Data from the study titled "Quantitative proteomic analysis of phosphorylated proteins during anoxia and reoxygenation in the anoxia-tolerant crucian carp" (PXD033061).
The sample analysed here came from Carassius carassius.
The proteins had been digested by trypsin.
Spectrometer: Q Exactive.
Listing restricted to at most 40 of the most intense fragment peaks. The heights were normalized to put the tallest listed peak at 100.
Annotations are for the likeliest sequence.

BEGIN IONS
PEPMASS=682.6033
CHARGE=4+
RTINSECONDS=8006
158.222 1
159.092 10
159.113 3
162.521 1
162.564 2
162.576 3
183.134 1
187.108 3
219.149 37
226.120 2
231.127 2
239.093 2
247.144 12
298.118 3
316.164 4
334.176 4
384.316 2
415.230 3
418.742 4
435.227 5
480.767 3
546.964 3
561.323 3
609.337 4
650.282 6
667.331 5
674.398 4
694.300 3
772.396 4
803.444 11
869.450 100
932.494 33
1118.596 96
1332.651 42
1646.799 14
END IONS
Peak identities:
- 159.092: imm. W
- 226.120: b2-NH3
- 435.227: y7^2
- 480.767: b8^2
- 609.337: y5
- 772.396: y6
- 869.450: y7
- 1332.651: b11
- 1646.799: b13
Likeliest peptide: NKHPQELIDQEWQVLPYSSLFR
Confidence: 90%
PTMs: none | Molecular formula: C125H187N33O36 | Monoisotopic mass: 2726.3816 Da | Backbone bonds with an ion: 6 of 21 | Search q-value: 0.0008 | Stretches of unproven order: N1-I8, D9-E11, W12-Q13, V14-L15, S18-R22